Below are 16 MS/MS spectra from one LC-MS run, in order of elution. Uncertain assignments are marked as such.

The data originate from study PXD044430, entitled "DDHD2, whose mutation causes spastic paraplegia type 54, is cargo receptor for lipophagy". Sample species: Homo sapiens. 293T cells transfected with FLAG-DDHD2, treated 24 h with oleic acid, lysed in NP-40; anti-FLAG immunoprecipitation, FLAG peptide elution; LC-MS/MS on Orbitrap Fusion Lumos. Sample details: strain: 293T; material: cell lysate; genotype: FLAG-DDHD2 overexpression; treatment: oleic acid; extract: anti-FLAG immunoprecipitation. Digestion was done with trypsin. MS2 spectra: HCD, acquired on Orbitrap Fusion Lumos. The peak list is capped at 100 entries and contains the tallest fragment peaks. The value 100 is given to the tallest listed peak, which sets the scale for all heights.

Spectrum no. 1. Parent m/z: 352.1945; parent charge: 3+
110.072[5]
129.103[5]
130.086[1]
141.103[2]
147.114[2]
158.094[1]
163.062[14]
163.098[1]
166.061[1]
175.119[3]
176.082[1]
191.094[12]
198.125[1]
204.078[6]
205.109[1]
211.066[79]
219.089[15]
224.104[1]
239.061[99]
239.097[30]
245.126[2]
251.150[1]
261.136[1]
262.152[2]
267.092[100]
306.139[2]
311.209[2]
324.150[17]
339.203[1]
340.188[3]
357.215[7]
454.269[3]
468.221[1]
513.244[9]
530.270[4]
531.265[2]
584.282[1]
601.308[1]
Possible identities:
1) KLDPAQS[Dehydrated]ASR 0.40
Peak identities:
  158.094 y(1)-NH3
  175.119 y(1)
  245.126 y(2)-NH3
  262.152 y(2)
  339.203 b(3)-H2O
  340.188 b(3)-NH3
  357.215 b(3)
  454.269 b(4)
  513.244 y(5)-NH3
  530.270 y(5)
  584.282 y(6)-NH3
  601.308 y(6)

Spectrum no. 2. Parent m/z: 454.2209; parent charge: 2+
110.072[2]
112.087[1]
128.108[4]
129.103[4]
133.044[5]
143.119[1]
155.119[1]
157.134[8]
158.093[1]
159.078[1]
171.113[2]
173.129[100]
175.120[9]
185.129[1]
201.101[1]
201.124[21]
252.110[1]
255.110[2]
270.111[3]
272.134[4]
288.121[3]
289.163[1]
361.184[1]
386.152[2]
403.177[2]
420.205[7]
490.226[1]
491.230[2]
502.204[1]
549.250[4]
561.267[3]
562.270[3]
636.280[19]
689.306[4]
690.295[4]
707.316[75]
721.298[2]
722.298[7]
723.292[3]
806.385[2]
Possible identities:
1) TVASEMNR 0.99
Peak identities:
  112.087 immonium R-NH3
  143.119 VA-CO internal
  158.093 y(1)-NH3
  159.078 AS internal
  171.113 VA internal
  173.129 a(2)
  175.120 y(1)
  201.124 b(2)
  270.111 ASE-H2O internal
  272.134 y(2)-NH3
  288.121 ASE internal
  289.163 y(2)
  403.177 y(3)-NH3
  420.205 y(3)
  549.250 y(4)
  636.280 y(5)
  689.306 y(6)-H2O
  690.295 y(6)-NH3
  707.316 y(6)
  806.385 y(7)

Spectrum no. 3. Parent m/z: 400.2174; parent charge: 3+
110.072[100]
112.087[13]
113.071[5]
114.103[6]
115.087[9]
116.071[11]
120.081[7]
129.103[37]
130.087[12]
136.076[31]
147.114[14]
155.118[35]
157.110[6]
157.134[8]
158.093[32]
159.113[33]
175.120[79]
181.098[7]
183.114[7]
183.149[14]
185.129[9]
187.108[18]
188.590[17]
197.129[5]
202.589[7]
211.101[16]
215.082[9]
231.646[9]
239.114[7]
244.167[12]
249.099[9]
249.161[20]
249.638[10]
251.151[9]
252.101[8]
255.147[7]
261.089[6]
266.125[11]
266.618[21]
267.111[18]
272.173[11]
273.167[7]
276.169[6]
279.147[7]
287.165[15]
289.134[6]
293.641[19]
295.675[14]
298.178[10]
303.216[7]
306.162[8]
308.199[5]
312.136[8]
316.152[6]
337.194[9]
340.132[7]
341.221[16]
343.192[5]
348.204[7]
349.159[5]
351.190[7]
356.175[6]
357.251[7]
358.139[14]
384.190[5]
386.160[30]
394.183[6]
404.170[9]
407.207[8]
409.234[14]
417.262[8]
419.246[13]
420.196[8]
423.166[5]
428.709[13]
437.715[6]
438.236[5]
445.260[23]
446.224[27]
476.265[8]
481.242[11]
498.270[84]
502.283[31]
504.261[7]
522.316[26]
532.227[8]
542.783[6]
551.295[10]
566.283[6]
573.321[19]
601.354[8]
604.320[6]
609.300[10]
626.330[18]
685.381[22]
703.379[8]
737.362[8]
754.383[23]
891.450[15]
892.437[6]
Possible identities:
1) PPIHQQPPER 0.99
Peak identities:
  110.072 immonium H
  112.087 immonium R-NH3
  157.110 y(1)-H2O
  158.093 y(1)-NH3
  175.120 y(1)
  249.638 y(4) 2+
  287.165 b(5) 2+
  308.199 b(3)
  348.204 PIH internal
  351.190 b(6) 2+
  384.190 y(3)-NH3
  394.183 HQQ internal
  417.262 a(4)
  437.715 y(7)-NH3 2+
  445.260 b(4)
  446.224 y(7) 2+
  476.265 PIHQ internal
  481.242 y(4)-NH3
  498.270 y(4)
  504.261 b(9)-NH3 2+
  542.783 y(9)-NH3 2+
  551.295 y(9) 2+
  573.321 b(5)
  604.320 PIHQQ internal
  609.300 y(5)-NH3
  626.330 y(5)
  737.362 y(6)-NH3
  754.383 y(6)
  891.450 y(7)

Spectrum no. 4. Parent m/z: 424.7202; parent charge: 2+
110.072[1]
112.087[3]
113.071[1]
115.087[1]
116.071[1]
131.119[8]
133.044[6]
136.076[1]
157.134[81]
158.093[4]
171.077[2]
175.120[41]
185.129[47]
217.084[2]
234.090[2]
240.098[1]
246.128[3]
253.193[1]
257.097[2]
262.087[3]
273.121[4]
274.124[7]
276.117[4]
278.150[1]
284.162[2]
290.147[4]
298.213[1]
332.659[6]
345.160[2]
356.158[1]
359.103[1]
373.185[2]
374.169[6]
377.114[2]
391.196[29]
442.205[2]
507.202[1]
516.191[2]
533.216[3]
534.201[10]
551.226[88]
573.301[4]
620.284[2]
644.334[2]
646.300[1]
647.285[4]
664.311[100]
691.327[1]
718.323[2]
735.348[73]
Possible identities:
1) LALC[Carbamidomethyl]TDR 0.99
Peak identities:
  112.087 immonium R-NH3
  133.044 immonium C(cam)
  157.134 a(2)
  158.093 y(1)-NH3
  175.120 y(1)
  185.129 b(2)
  217.084 TD internal
  234.090 C[Carbamidomethyl]T-CO internal
  246.128 LC[Carbamidomethyl]-CO internal
  262.087 C[Carbamidomethyl]T internal
  273.121 y(2)-NH3
  274.124 LC[Carbamidomethyl] internal
  276.117 y(4) 2+
  290.147 y(2)
  298.213 b(3)
  332.659 y(5) 2+
  345.160 ALC[Carbamidomethyl] internal
  359.103 C[Carbamidomethyl]TD-H2O internal
  373.185 y(3)-H2O
  374.169 y(3)-NH3
  377.114 C[Carbamidomethyl]TD internal
  391.196 y(3)
  533.216 y(4)-H2O
  534.201 y(4)-NH3
  551.226 y(4)
  646.300 y(5)-H2O
  647.285 y(5)-NH3
  664.311 y(5)
  718.323 y(6)-NH3
  735.348 y(6)

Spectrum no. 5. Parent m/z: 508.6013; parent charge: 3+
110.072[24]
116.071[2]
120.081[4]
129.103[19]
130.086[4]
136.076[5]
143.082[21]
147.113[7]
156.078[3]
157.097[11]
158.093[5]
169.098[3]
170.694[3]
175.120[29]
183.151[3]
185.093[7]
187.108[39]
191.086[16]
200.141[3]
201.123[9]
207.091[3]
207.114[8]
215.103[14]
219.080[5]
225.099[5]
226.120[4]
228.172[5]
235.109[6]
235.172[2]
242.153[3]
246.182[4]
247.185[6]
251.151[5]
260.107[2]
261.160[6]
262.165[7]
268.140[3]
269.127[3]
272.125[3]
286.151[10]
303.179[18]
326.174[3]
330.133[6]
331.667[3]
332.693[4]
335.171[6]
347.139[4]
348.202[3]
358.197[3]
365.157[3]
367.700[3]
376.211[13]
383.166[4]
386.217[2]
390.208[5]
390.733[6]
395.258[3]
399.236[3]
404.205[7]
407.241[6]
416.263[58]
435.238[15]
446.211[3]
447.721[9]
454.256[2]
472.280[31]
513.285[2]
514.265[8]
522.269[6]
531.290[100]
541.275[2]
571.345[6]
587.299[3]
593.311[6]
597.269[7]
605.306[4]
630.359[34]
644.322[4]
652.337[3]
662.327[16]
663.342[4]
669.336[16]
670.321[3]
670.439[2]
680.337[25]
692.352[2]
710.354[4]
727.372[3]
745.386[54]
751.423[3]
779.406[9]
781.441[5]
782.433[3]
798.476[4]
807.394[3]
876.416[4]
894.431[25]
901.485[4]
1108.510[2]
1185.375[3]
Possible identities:
1) SPLHSTGVDVDLQR 0.99
Peak identities:
  110.072 immonium H
  157.097 a(2)
  158.093 y(1)-NH3
  175.120 y(1)
  185.093 b(2)
  187.108 VD-CO internal
  215.103 VD internal
  225.099 HS internal
  242.153 LQ internal
  251.151 LH internal
  272.125 GVD internal
  286.151 y(2)-NH3
  303.179 y(2)
  330.133 DVD internal
  331.667 b(7)-H2O 2+
  348.202 PLH internal
  383.166 HSTG internal
  390.208 b(8) 2+
  399.236 y(3)-NH3
  407.241 a(4)
  416.263 y(3)
  435.238 b(4)
  447.721 b(9) 2+
  513.285 y(4)-H2O
  514.265 y(4)-NH3
  522.269 b(5)
  531.290 y(4)
  605.306 b(6)-H2O
  630.359 y(5)
  662.327 b(7)-H2O
  680.337 b(7)
  727.372 y(6)-H2O
  745.386 y(6)
  779.406 b(8)
  876.416 b(9)-H2O
  894.431 b(9)
  901.485 y(8)

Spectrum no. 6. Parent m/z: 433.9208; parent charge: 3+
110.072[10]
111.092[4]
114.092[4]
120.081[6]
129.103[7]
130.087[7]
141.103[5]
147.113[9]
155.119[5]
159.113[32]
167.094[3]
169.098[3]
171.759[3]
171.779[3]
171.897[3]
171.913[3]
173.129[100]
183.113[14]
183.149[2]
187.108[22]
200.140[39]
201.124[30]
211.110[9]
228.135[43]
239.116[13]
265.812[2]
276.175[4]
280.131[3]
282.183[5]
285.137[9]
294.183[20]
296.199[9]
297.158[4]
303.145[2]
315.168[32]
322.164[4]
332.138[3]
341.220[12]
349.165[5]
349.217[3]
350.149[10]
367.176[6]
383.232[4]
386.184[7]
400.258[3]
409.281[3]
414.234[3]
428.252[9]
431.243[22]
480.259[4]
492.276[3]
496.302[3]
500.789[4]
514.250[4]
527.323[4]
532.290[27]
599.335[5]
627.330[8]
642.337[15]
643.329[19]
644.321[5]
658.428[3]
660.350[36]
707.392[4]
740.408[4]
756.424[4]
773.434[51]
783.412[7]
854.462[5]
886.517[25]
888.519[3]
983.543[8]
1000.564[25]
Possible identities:
1) VSLNLLQTHFK 0.99
Peak identities:
  110.072 immonium H
  120.081 immonium F
  129.103 y(1)-H2O
  130.087 y(1)-NH3
  147.113 y(1)
  159.113 a(2)
  169.098 b(2)-H2O
  173.129 SL-CO internal
  183.113 SL-H2O internal
  187.108 b(2)
  200.140 LN-CO internal
  201.124 SL internal
  228.135 LN internal
  239.116 TH internal
  282.183 b(3)-H2O
  285.137 HF internal
  294.183 y(2)
  297.158 SLN-H2O internal
  315.168 SLN internal
  322.164 y(5)-NH3 2+
  341.220 LNL internal
  349.165 QTH-H2O internal
  367.176 QTH internal
  386.184 THF internal
  414.234 b(4)
  428.252 SLNL internal
  431.243 y(3)
  480.259 LQTH internal
  492.276 y(8)-NH3 2+
  500.789 y(8) 2+
  527.323 b(5)
  532.290 y(4)
  642.337 y(5)-H2O
  643.329 y(5)-NH3
  660.350 y(5)
  773.434 y(6)
  886.517 y(7)
  983.543 y(8)-NH3
  1000.564 y(8)

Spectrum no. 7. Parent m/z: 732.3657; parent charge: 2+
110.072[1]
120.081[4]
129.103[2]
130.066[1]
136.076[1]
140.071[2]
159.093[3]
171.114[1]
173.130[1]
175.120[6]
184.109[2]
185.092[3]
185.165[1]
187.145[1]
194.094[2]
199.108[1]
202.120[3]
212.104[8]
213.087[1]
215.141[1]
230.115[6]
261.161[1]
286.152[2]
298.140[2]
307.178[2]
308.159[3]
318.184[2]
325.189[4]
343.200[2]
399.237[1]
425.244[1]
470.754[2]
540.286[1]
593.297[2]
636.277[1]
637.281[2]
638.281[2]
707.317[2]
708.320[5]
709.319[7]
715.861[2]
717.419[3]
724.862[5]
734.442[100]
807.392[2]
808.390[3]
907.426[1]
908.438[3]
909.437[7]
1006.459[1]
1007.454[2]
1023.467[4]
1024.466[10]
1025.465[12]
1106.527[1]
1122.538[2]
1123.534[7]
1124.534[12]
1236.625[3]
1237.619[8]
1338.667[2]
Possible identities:
1) QTIVDTVASEMNR 0.90
Peak identities:
  175.120 y(1)
  202.120 a(2)
  212.104 b(2)-H2O
  213.087 b(2)-NH3
  230.115 b(2)
  325.189 b(3)-H2O
  343.200 b(3)
  425.244 b(4)-NH3
  636.277 y(5)
  707.317 y(6)
  907.426 y(8)

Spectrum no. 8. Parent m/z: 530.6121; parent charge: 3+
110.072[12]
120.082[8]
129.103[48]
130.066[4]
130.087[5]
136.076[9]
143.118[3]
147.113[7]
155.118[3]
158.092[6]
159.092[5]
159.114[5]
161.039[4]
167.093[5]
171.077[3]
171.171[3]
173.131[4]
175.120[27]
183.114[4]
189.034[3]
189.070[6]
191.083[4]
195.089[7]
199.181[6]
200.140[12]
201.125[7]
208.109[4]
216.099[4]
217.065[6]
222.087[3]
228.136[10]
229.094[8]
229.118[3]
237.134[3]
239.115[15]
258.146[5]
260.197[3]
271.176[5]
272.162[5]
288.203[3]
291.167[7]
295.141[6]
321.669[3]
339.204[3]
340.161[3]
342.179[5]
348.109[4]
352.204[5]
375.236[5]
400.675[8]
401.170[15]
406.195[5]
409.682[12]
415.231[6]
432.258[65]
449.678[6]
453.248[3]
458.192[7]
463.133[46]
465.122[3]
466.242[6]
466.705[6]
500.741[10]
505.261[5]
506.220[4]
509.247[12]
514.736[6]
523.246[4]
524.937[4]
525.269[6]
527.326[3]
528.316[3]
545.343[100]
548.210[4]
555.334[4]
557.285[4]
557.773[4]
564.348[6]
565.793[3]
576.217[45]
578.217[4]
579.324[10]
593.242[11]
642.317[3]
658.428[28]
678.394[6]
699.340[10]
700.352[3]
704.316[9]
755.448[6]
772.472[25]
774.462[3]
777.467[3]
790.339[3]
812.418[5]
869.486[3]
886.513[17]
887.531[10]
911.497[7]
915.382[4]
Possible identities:
1) M[Oxidation]S[Dehydrated]MDLKNNLLGSLR 0.55
2) M[Oxidation]SMD[Dehydrated]LKNNLLGSLR 0.30
Peak identities, taking the likeliest candidate:
  158.092 y(1)-NH3
  173.131 SL-CO internal
  175.120 y(1)
  183.114 SL-H2O internal
  189.070 a(2)
  200.140 NL-CO internal
  201.125 SL internal
  217.065 b(2)
  228.136 NL internal
  229.094 NN internal
  229.118 DL internal
  258.146 LGS internal
  271.176 y(2)-NH3
  288.203 y(2)
  342.179 NNL internal
  348.109 b(3)
  375.236 y(3)
  400.675 b(7)-H2O 2+
  401.170 b(7)-NH3 2+
  409.682 b(7) 2+
  415.231 y(4)-NH3
  432.258 y(4)
  458.192 b(8)-NH3 2+
  463.133 b(4)
  466.705 b(8) 2+
  514.736 b(9)-NH3 2+
  523.246 b(9) 2+
  524.937 p-NH3 3+
  525.269 p-NH3 3+ isotope
  528.316 y(5)-NH3
  545.343 y(5)
  564.348 y(10) 2+
  576.217 b(5)
  658.428 y(6)
  704.316 b(6)
  755.448 y(7)-NH3
  772.472 y(7)
  869.486 y(8)-NH3
  886.513 y(8)

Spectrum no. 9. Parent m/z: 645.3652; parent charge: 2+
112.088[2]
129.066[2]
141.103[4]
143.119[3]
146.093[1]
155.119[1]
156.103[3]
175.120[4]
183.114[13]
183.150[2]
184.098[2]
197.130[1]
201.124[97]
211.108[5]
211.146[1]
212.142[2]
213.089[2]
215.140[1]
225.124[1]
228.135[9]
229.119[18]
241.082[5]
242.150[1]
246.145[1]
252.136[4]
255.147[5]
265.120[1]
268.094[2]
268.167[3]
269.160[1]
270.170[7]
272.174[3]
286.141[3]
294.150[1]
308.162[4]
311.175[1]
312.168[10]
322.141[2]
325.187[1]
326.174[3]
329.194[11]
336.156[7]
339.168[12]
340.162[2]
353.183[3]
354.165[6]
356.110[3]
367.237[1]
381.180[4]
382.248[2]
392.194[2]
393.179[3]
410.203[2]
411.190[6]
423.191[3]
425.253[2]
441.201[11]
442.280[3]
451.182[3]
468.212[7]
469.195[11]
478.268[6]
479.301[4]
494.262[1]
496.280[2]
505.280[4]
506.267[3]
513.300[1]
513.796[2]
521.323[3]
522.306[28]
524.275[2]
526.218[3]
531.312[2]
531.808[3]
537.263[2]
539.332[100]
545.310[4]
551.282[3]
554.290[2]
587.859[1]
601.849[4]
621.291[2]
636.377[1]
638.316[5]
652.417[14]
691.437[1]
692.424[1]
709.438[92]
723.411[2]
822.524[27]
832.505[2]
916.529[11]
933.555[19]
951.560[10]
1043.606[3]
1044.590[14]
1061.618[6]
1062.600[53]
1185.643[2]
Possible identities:
1) DLQE[Dehydrated]IGIPLGPR 0.75
Peak identities:
  112.088 immonium R-NH3
  175.120 y(1)
  183.150 IP-CO internal
  197.130 E[Dehydrated]I-CO internal
  201.124 a(2)
  211.108 b(2)-H2O
  211.146 IP internal
  225.124 E[Dehydrated]I internal
  229.119 b(2)
  242.150 LQ internal
  255.147 y(2)-NH3
  268.167 GIP internal
  272.174 y(2)
  312.168 y(3)-NH3
  329.194 y(3)
  339.168 b(3)-H2O
  353.183 LQE[Dehydrated] internal
  410.203 QE[Dehydrated]IG internal
  425.253 y(4)-NH3
  442.280 y(4)
  451.182 b(4)-NH3
  468.212 b(4)
  522.306 y(5)-NH3
  531.312 y(10) 2+
  539.332 y(5)
  587.859 y(11) 2+
  621.291 b(6)-NH3
  638.316 b(6)
  652.417 y(6)
  709.438 y(7)
  822.524 y(8)
  916.529 y(9)-NH3
  933.555 y(9)
  1043.606 y(10)-H2O
  1044.590 y(10)-NH3
  1061.618 y(10)

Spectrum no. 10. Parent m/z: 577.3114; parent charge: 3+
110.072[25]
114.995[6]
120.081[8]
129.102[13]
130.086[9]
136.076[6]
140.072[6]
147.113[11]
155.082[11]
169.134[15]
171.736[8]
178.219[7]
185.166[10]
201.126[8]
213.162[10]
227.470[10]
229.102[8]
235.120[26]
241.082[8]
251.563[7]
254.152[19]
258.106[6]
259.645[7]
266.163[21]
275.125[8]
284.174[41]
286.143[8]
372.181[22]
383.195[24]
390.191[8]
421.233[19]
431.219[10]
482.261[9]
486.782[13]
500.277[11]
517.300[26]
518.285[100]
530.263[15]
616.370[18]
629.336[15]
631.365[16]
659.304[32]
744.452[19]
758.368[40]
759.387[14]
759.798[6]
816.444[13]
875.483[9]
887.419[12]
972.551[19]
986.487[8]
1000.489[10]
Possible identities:
1) VPGVEFEPMLIPHHK 0.99
Peak identities:
  110.072 immonium H
  120.081 immonium F
  129.102 y(1)-H2O
  130.086 y(1)-NH3
  147.113 y(1)
  155.082 PG internal
  169.134 a(2)
  229.102 PM internal
  235.120 PH internal
  254.152 b(3)
  259.645 y(4) 2+
  266.163 y(2)-H2O
  275.125 HH internal
  284.174 y(2)
  286.143 GVE internal
  372.181 PHH internal
  383.195 PGVE internal
  421.233 y(3)
  482.261 b(5)
  486.782 y(8) 2+
  500.277 y(4)-H2O
  518.285 y(4)
  530.263 PGVEF internal
  629.336 b(6)
  631.365 y(5)
  659.304 PGVEFE internal
  744.452 y(6)
  758.368 b(7)
  875.483 y(7)
  972.551 y(8)

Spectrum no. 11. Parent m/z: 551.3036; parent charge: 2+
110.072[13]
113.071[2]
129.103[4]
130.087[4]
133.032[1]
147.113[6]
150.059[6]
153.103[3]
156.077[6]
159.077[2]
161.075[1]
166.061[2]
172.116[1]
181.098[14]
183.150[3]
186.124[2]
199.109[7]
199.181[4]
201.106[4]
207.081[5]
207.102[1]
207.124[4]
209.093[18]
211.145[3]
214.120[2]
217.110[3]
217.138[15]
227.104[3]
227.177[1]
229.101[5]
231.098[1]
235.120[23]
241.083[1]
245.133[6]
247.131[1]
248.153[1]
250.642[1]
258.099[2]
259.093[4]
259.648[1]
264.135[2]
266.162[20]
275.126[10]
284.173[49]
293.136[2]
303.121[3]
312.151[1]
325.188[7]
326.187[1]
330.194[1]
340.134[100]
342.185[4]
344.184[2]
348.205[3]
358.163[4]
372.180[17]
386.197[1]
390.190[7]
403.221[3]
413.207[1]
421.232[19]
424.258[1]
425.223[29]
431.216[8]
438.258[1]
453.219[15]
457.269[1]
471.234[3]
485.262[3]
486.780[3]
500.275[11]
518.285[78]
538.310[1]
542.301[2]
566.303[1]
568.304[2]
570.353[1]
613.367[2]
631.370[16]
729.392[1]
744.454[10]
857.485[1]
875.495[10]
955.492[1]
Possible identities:
1) EPMLIPHHK 0.90
Peak identities:
  110.072 immonium H
  129.103 y(1)-H2O
  130.087 y(1)-NH3
  147.113 y(1)
  183.150 IP-CO internal
  199.109 a(2)
  199.181 LI-CO internal
  201.106 PM-CO internal
  207.124 PH-CO internal
  209.093 b(2)-H2O
  211.145 IP internal
  217.138 ML-CO internal
  227.104 b(2)
  227.177 LI internal
  229.101 PM internal
  235.120 PH internal
  245.133 ML internal
  247.131 HH-CO internal
  259.648 y(4) 2+
  266.162 y(2)-H2O
  275.126 HH internal
  284.173 y(2)
  340.134 b(3)-H2O
  342.185 PML internal
  348.205 IPH internal
  372.180 PHH internal
  403.221 y(3)-H2O
  421.232 y(3)
  453.219 b(4)-H2O
  471.234 b(4)
  485.262 IPHH internal
  486.780 y(8) 2+
  500.275 y(4)-H2O
  518.285 y(4)
  566.303 b(5)-H2O
  631.370 y(5)
  744.454 y(6)
  875.495 y(7)
  955.492 b(8)

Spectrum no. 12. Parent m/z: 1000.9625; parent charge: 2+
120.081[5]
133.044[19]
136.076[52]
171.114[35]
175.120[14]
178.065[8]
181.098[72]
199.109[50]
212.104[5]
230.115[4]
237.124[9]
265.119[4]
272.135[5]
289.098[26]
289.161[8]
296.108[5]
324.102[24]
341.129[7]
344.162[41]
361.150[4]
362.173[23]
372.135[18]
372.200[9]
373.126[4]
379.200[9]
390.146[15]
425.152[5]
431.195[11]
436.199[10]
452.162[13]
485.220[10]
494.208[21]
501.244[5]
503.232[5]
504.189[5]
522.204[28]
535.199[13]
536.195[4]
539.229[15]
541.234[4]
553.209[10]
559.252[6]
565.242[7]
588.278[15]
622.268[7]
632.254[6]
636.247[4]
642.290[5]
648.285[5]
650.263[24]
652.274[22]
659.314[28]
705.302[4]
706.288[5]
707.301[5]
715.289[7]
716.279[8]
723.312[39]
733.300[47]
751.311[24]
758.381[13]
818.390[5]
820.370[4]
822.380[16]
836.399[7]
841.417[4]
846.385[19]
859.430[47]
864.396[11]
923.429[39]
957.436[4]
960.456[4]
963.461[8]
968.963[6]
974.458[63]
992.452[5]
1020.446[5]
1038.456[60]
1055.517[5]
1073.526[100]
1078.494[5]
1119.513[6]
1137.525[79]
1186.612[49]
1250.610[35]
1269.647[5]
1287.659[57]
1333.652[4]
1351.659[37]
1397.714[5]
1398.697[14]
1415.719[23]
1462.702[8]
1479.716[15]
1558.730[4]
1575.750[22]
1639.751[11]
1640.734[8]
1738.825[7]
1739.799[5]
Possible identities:
1) PTYC[Carbamidomethyl]QTIVDTVASEM[Oxidation]NR 0.99
Peak identities:
  133.044 immonium C(cam)
  136.076 immonium Y
  171.114 a(2)
  175.120 y(1)
  181.098 b(2)-H2O
  199.109 b(2)
  212.104 QT-H2O internal
  230.115 QT internal
  237.124 TY-CO internal
  265.119 TY internal
  272.135 y(2)-NH3
  289.098 C[Carbamidomethyl]Q internal
  289.161 y(2)
  296.108 YC[Carbamidomethyl]-CO internal
  324.102 YC[Carbamidomethyl] internal
  344.162 b(3)-H2O
  362.173 b(3)
  372.135 C[Carbamidomethyl]QT-H2O internal
  372.200 y(3)-CH4SO
  390.146 C[Carbamidomethyl]QT internal
  425.152 TYC[Carbamidomethyl] internal
  436.199 y(3)
  452.162 YC[Carbamidomethyl]Q internal
  494.208 a(4)
  501.244 y(4)-CH4SO
  503.232 C[Carbamidomethyl]QTI internal
  504.189 b(4)-H2O
  522.204 b(4)
  553.209 TYC[Carbamidomethyl]Q internal
  565.242 y(4)
  588.278 y(5)-CH4SO
  622.268 a(5)
  632.254 b(5)-H2O
  650.263 b(5)
  652.274 y(5)
  659.314 y(6)-CH4SO
  705.302 y(6)-H2O
  706.288 y(6)-NH3
  723.312 y(6)
  733.300 b(6)-H2O
  751.311 b(6)
  758.381 y(7)-CH4SO
  820.370 y(14) 2+
  822.380 y(7)
  836.399 a(7)
  846.385 b(7)-H2O
  859.430 y(8)-CH4SO
  864.396 b(7)
  923.429 y(8)
  963.461 b(8)
  968.963 p-CH4SO 2+
  974.458 y(9)-CH4SO
  992.452 p-NH3 2+
  1020.446 y(9)-H2O
  1038.456 y(9)
  1073.526 y(10)-CH4SO
  1078.494 b(9)
  1119.513 y(10)-H2O
  1137.525 y(10)
  1186.612 y(11)-CH4SO
  1250.610 y(11)
  1287.659 y(12)-CH4SO
  1333.652 y(12)-H2O
  1351.659 y(12)
  1415.719 y(13)-CH4SO
  1462.702 y(13)-NH3
  1479.716 y(13)
  1575.750 y(14)-CH4SO
  1639.751 y(14)

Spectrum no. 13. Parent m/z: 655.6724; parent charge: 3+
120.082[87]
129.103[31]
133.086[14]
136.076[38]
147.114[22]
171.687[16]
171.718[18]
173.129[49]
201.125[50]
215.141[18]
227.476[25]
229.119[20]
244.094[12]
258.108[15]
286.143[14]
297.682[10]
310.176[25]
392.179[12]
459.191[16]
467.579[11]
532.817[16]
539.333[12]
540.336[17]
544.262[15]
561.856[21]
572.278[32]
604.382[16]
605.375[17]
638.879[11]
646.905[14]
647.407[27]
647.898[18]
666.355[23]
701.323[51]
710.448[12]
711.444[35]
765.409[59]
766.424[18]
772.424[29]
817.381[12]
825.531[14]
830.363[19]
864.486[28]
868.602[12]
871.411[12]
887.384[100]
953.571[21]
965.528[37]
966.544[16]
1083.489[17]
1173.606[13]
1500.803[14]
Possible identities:
1) M[Oxidation]T[Dehydrated]DLLEEGITVVENIYK 0.45
2) M[Oxidation]TD[Dehydrated]LLEEGITVVENIYK 0.40
Peak identities, taking the likeliest candidate:
  129.103 y(1)-H2O
  136.076 immonium Y
  147.114 y(1)
  310.176 y(2)
  459.191 b(4)
  572.278 b(5)
  666.355 y(5)
  701.323 b(6)
  765.409 y(6)
  830.363 b(7)
  864.486 y(7)
  887.384 b(8)
  965.528 y(8)
  1083.489 b(10)-H2O

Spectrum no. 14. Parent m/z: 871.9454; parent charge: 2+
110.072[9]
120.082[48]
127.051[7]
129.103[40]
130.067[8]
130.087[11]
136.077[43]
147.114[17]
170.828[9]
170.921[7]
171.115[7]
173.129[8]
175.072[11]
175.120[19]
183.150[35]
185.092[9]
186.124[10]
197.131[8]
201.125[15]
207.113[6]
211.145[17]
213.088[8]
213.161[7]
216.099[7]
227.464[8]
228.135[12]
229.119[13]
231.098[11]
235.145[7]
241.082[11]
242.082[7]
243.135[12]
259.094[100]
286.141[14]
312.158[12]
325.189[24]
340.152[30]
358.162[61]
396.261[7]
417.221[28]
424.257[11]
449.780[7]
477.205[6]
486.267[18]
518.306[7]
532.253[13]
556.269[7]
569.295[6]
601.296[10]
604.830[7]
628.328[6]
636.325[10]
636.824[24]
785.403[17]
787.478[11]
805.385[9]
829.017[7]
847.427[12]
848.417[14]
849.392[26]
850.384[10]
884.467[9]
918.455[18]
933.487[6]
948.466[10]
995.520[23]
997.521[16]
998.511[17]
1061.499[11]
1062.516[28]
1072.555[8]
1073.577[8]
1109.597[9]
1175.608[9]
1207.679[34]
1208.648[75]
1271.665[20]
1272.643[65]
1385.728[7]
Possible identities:
1) EEVLPINVGM[Oxidation]LN[Deamidated]GGQR 0.99
Peak identities:
  175.120 y(1)
  231.098 a(2)
  241.082 b(2)-H2O
  259.094 b(2)
  286.141 LN[Deamidated]G internal
  325.189 PIN internal
  340.152 b(3)-H2O
  358.162 b(3)
  417.221 y(4)
  424.257 PINV internal
  532.253 y(5)
  636.824 y(12) 2+
  849.392 y(8)
  884.467 y(9)-CH4SO
  948.466 y(9)
  998.511 y(10)-CH4SO
  1208.648 y(12)-CH4SO
  1272.643 y(12)
  1385.728 y(13)

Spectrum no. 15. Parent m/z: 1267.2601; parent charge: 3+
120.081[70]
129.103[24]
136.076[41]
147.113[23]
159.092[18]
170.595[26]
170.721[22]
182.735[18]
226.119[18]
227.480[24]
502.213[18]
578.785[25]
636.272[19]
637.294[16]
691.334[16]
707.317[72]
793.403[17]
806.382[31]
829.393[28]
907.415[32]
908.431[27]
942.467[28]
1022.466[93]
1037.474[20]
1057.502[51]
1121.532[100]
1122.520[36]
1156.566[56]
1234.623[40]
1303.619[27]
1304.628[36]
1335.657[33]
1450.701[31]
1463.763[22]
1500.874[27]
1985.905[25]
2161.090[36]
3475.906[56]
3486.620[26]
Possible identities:
1) HFTNDTILDVFFYNSPTYC[Carbamidomethyl]QTIVDTVASEMNR isolated at M+1 0.85
Peak identities:
  120.081 immonium F
  136.076 immonium Y
  578.785 b(10) 2+
  636.272 y(5)
  707.317 y(6)
  806.382 y(7)
  829.393 b(7)
  907.415 y(8)
  942.467 b(8)
  1022.466 y(9)
  1057.502 b(9)
  1121.532 y(10)
  1156.566 b(10)
  1234.623 y(11)
  1303.619 b(11)
  1304.628 b(11) isotope
  1335.657 y(12)
  1450.701 b(12)

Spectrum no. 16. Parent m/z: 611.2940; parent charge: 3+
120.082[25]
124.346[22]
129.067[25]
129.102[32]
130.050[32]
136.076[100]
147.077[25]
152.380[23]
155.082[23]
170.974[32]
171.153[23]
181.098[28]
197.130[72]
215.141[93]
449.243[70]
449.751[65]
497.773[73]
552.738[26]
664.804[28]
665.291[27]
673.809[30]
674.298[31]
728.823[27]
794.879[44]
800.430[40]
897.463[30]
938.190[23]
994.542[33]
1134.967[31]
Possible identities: no confident match